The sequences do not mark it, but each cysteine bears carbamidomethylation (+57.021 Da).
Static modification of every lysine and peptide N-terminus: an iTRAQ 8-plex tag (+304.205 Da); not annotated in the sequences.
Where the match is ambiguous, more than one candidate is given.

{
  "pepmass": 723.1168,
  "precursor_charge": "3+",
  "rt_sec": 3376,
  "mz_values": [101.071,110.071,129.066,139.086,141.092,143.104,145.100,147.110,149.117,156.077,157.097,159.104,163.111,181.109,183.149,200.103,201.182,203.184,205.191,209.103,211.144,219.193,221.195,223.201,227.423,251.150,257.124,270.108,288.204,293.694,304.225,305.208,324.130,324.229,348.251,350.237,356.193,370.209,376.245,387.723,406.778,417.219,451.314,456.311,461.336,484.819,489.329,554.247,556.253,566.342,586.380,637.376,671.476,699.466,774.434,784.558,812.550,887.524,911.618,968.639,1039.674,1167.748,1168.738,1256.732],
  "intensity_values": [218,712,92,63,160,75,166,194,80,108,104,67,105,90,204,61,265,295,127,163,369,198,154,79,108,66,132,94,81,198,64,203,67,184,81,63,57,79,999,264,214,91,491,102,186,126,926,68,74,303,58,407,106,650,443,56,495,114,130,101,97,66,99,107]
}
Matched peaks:
ion	m/z
y(1) +K	451.314
y(2) +D	566.342
y(3) +A	637.376
y(4) +H	774.434
y(4)++	387.723
y(5) +I	887.524
y(9)	1256.732
b(1) +A	376.245
b(2) +L	489.329
b(3) +P	586.380
b(4) +L	699.466
b(5) +I	812.550
b(6) +V	911.618
b(7) +G	968.639
b(8) +A	1039.674
b(9) +Q	1167.748
a(1)	348.251
a(2)	461.336
a(4)	671.476
a(5)	784.558
GA internal	129.066
VG internal	157.097
HA-CO internal	181.109
LP-CO internal	183.149
AQ internal	200.103
HA internal	209.103
LP internal	211.144
IH internal	251.150
GAQ internal	257.124
HAD internal	324.130
LPL internal	324.229
VGAQ internal	356.193
GAQL internal	370.209
imm Q	101.071
imm H	110.071
intact tag	305.208
Suggested sequence: ALPLIVGAQLIHADK - 99%
Formula: C86[13C]14H171N25[15N]2O25; Precursor error: -3.0 ppm; Explained intensity: 72%; Bonds covered: 14 of 14

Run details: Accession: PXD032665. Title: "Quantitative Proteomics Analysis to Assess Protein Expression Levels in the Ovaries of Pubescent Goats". The sample was taken from Capra hircus. Protein digestion was performed with trypsin. Source instrument: Q Exactive HF.